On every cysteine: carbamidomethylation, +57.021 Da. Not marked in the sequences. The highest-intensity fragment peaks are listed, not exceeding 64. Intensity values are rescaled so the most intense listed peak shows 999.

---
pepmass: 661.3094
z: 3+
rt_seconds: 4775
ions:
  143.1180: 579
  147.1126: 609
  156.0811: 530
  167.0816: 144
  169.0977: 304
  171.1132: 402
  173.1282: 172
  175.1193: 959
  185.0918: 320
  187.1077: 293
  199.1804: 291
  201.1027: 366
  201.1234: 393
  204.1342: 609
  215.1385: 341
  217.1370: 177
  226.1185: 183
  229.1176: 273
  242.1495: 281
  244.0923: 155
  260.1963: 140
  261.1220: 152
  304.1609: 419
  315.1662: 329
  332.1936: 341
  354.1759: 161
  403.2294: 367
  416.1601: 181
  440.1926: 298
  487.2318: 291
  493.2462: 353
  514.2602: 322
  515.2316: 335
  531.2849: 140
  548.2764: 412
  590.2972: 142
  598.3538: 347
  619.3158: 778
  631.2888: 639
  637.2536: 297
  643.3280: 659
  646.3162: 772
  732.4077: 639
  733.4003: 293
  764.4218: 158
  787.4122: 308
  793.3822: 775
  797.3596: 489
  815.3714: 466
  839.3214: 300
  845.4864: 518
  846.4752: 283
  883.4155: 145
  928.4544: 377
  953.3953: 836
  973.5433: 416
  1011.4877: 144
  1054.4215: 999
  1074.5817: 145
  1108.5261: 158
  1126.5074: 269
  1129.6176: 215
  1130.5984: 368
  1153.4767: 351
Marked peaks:
147.1126,y1 +K
204.1342,y2 +G
332.1936,y3 +Q
403.2294,y4 +A
531.2849,y5 +Q
646.3162,y6 +D
793.3822,y7 +F
631.2888,b5
815.3714,b7 +PS
928.4544,b8 +L
187.1077,y2-NH3
315.1662,y3-NH3
514.2602,y5-NH3
226.1185,b2-NH3
797.3596,b7-H2O
1011.4877,b9-H2O
Suggested sequence: KNMQEPSLTCFDQAQGK (confidence 99%)
Mods: only the fixed ones | Formula: C82H132N24O29S2 | Theoretical neutral mass: 1980.9033 Da | Mass error: +1.5 ppm | Bonds covered: 10 of 16 | Protein: Regulator of G-protein signaling 8 (Rgs8, Q8BXT1) | Position in protein: 133-149 | Order not fixed by the main ion series: K1-E5, P6-S7, T9-C10

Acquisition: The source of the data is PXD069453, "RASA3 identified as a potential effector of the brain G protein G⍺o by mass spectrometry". Taxonomy: Mus musculus. Experimental condition: material: whole brain lysate immunoprecipitate; treatment: anti-Gαo IP, GDP; dose: 100 µM nucleotide; extract: gel plug in-gel tryptic digest. Digestion was done with trypsin. The measurements were made on Q Exactive Plus.